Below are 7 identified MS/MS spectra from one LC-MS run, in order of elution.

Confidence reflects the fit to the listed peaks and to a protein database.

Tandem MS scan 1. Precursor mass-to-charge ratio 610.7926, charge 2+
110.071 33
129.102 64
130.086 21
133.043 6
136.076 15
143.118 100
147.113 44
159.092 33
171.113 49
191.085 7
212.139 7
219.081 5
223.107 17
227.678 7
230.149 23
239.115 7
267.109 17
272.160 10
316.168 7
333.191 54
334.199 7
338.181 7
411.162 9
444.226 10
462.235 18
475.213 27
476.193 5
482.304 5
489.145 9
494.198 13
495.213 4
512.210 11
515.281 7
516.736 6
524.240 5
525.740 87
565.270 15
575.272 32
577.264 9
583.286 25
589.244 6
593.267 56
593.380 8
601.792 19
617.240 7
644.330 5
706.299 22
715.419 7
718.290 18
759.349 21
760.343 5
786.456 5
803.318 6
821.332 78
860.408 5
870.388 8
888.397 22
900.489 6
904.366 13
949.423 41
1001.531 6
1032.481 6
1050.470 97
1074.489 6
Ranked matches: {"AVTKDEDEWK": "almost certain, 99%"}
Precursor neutral mass: 1219.571 Da
Ions assigned:
147.113 y1+
333.191 y2+
462.235 y3+
577.264 y4+
706.299 y5+
821.332 y6+
411.162 y6++
949.423 y7+
475.213 y7++
1050.470 y8+
525.740 y8++
575.272 y9++
171.113 b2+
272.160 b3+
515.281 b5+
644.330 b6+
759.349 b7+
888.397 b8+
1074.489 b9+
129.102 y1-H2O+
130.086 y1-NH3+
316.168 y2-NH3+
444.226 y3-H2O+
803.318 y6-H2O+
516.736 y8-H2O++
870.388 b8-H2O+
143.118 a2+
601.792 prec-H2O++
212.139 TK-H2O internal
230.149 TK internal
489.145 DEDE internal
159.092 Imm-W

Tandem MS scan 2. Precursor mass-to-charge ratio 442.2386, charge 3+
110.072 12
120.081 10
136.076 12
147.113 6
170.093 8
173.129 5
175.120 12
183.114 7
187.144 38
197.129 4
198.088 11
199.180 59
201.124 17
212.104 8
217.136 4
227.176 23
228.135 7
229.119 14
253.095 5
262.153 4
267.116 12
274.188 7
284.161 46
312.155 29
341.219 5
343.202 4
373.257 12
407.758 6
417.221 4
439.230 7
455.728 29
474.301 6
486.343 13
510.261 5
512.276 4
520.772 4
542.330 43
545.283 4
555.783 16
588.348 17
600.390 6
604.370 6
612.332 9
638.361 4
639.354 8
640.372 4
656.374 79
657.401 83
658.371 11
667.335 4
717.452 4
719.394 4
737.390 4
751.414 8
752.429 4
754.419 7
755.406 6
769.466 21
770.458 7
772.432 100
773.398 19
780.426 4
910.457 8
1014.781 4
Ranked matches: {"TLSIHDLQNQR": "almost certain, 99%"}
Precursor neutral mass: 1323.694 Da
Ions assigned:
175.120 y1+
417.221 y3+
545.283 y4+
658.371 y5+
773.398 y6+
910.457 y7+
455.728 y7++
512.276 y8++
555.783 y9++
612.332 y10++
667.335 b6+
780.426 b7+
197.129 b2-H2O+
284.161 b3-H2O+
187.144 a2+
639.354 a6+
752.429 a7+
110.072 Imm-H

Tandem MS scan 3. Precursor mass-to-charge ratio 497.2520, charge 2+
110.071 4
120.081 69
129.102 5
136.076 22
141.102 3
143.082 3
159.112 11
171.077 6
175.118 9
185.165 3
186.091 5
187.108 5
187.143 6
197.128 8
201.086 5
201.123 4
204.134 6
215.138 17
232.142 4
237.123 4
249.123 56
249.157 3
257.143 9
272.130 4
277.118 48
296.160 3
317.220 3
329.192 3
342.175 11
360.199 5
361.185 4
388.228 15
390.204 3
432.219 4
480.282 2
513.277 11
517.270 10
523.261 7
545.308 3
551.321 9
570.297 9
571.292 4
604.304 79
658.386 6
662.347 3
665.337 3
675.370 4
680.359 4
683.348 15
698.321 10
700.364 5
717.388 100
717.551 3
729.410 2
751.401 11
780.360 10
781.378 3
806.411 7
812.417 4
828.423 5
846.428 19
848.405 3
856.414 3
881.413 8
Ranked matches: {"FEISEVNR": "almost certain, 99%"}
Precursor neutral mass: 992.489 Da
Ions assigned:
175.118 y1+
388.228 y3+
517.270 y4+
604.304 y5+
717.388 y6+
846.428 y7+
277.118 b2+
390.204 b3+
700.364 y6-NH3+
828.423 y7-H2O+
249.123 a2+
201.123 IS internal
120.081 Imm-F
Probably co-isolated: EIAEAYLGK [z=2] - y2+ 204.134, y3+ 317.220, y4+ 480.282, y5+ 551.321, y6+ 680.359, y7+ 751.401

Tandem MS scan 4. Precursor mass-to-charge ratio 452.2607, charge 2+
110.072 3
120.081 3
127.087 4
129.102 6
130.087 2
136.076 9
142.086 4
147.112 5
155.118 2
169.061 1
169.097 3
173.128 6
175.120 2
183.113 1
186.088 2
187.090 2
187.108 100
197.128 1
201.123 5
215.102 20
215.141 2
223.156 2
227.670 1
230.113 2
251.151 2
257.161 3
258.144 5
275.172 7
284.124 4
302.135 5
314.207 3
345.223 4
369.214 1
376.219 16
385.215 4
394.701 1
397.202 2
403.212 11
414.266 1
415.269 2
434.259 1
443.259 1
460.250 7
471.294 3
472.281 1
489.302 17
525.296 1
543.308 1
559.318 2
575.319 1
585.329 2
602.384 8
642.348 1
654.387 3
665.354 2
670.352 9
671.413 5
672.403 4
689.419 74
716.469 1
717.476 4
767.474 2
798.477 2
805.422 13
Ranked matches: {"DVSLLTQK": "almost certain, 99%"}
Precursor neutral mass: 902.507 Da
Ions assigned:
147.112 y1+
275.172 y2+
376.219 y3+
489.302 y4+
602.384 y5+
689.419 y6+
215.102 b2+
302.135 b3+
129.102 y1-H2O+
130.087 y1-NH3+
257.161 y2-H2O+
258.144 y2-NH3+
471.294 y4-H2O+
671.413 y6-H2O+
284.124 b3-H2O+
187.108 a2+
443.259 prec-H2O++
173.128 SL-CO internal
183.113 SL-H2O internal
201.123 SL internal
230.113 TQ internal
314.207 SLL internal

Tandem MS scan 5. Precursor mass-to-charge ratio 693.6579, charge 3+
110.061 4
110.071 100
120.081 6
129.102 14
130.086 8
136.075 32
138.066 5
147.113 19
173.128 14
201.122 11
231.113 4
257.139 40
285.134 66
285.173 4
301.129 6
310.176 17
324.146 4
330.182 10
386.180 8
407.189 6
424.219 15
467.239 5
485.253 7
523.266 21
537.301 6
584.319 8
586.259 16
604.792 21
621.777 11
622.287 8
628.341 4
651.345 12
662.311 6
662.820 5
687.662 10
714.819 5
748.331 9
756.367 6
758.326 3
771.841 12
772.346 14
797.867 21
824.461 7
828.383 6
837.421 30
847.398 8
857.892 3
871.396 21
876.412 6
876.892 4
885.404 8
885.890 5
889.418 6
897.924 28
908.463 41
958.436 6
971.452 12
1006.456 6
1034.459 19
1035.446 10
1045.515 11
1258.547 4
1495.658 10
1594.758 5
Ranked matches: {"HFTVVGDDYHAWNINYK": "almost certain, 99%"}
Precursor neutral mass: 2077.952 Da
Ions assigned:
147.113 y1+
310.176 y2+
424.219 y3+
537.301 y4+
651.345 y5+
837.421 y6+
908.463 y7+
1045.515 y8+
523.266 y8++
604.792 y9++
662.311 y10++
1495.658 y12+
748.331 y12++
797.867 y13++
847.398 y14++
897.924 y15++
971.452 y16++
285.134 b2+
386.180 b3+
485.253 b4+
584.319 b5+
756.367 b7+
871.396 b8+
1034.459 b9+
586.259 b10++
621.777 b11++
714.819 b12++
771.841 b13++
828.383 b14++
885.404 b15++
129.102 y1-H2O+
130.086 y1-NH3+
407.189 y3-NH3+
889.418 y15-NH3++
467.239 b4-H2O+
876.892 b15-NH3++
257.139 a2+
1006.456 a9+
687.662 prec-H2O+++
173.128 TV-CO internal
201.122 TV internal
301.129 YH internal
110.071 Imm-H
120.081 Imm-F
136.075 Imm-Y
772.346 b13++ isotope

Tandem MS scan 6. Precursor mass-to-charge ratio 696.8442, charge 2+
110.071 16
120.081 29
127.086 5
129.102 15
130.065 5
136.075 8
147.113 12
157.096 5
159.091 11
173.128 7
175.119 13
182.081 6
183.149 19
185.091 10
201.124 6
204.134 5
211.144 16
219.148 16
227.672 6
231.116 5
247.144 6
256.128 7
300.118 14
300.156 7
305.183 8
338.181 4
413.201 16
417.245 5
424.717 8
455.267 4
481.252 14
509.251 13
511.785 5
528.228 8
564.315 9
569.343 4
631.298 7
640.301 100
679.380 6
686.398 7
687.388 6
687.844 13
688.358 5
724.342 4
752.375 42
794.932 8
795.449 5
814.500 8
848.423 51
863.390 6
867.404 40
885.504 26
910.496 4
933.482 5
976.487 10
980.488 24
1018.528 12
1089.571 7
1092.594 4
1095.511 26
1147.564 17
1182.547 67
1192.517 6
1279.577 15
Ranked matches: {"LPSDLDGMFIER": "almost certain, 99%"}
Precursor neutral mass: 1391.674 Da
Ions assigned:
175.119 y1+
417.245 y3+
564.315 y4+
752.375 y6+
867.404 y7+
980.488 y8+
1095.511 y9+
1182.547 y10+
640.301 y11++
211.144 b2+
413.201 b4+
631.298 y11-H2O++
183.149 a2+
687.844 prec-H2O++
157.096 PS-CO internal
185.091 PS internal
300.118 PSD internal
528.228 PSDLD internal
120.081 Imm-F

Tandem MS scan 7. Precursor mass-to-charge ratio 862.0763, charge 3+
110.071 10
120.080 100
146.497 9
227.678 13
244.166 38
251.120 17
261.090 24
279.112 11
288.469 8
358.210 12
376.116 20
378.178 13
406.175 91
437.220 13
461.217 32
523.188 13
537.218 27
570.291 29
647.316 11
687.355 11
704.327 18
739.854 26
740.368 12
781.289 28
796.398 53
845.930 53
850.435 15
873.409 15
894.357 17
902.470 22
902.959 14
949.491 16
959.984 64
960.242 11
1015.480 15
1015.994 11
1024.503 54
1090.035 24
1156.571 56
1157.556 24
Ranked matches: {"[Gln->pyro-Glu]-QFFMEDIVLANHPDIFNPDNPK": "almost certain, 99%"}
Precursor neutral mass: 2583.207 Da
Ions assigned:
244.166 y2+
358.210 y3+
570.291 y5+
1156.571 y10+
647.316 y11++
704.327 y12++
739.854 y13++
796.398 y14++
845.930 y15++
902.470 y16++
959.984 y17++
1024.503 y18++
1090.035 y19++
406.175 b3+
537.218 b4+
781.289 b6+
894.357 b7+
1015.994 y18-NH3++
378.178 a3+
261.090 ME internal
376.116 MED internal
523.188 FMED internal
110.071 Imm-H
120.080 Imm-F

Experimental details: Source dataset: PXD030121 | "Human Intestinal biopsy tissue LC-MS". This one is from Homo sapiens. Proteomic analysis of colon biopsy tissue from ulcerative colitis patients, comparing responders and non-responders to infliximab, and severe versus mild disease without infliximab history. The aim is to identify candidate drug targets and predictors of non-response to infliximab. Recorded for this sample: material: colon biopsy tissue; clinical group: severe ulcerative colitis; treatment: none (no infliximab history). Digestion of the proteins employed trypsin. For these measurements the instrument was Orbitrap Exploris 480 and fragmentation was done by HCD.